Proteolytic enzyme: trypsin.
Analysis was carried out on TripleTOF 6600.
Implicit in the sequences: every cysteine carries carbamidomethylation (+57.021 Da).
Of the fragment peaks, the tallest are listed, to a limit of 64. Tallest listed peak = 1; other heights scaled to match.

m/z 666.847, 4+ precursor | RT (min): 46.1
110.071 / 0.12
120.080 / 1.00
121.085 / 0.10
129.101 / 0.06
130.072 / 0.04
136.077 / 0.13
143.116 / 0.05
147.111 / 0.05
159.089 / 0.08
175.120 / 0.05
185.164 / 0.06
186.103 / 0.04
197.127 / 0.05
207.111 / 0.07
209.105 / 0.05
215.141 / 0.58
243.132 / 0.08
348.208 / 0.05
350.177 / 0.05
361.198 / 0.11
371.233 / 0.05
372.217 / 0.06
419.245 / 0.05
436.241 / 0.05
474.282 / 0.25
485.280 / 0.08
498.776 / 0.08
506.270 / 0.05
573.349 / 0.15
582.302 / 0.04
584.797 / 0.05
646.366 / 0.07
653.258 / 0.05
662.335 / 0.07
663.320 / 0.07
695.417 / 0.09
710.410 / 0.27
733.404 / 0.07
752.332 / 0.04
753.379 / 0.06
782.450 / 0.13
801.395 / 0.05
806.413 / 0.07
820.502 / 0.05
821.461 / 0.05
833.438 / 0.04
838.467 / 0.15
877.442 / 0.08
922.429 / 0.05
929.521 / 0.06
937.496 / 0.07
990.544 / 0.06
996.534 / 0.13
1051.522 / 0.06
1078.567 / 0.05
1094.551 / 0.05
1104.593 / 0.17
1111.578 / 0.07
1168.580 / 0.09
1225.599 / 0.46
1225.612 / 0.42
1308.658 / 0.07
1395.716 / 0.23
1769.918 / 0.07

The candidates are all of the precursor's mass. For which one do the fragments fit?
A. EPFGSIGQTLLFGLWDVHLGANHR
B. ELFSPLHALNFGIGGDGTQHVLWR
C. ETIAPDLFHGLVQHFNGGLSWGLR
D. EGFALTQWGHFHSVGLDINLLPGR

Option B.

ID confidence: confident, 99%
Fragment ions:
m/z 110.071: immonium H
m/z 120.080: immonium F
m/z 121.085: immonium F isotope
m/z 175.120: y1+
m/z 209.105: int. HA
m/z 215.141: a2+
m/z 243.132: b2+
m/z 361.198: y2+
m/z 474.282: y3+
m/z 498.776: y8++
m/z 573.349: y4+
m/z 584.797: y10++
m/z 646.366: int. PLHALN
m/z 662.335: prec-H2O++++
m/z 710.410: y5+
m/z 806.413: b7-H2O+
m/z 838.467: y6+
m/z 877.442: b8-H2O+
m/z 990.544: b9-H2O+
m/z 996.534: y8+
m/z 1094.551: y9-NH3+
m/z 1104.593: b10-H2O+
m/z 1111.578: y9+
m/z 1168.580: y10+
m/z 1225.612: y11+
m/z 1308.658: b12-H2O+
m/z 1395.716: y13+
m/z 1769.918: y16+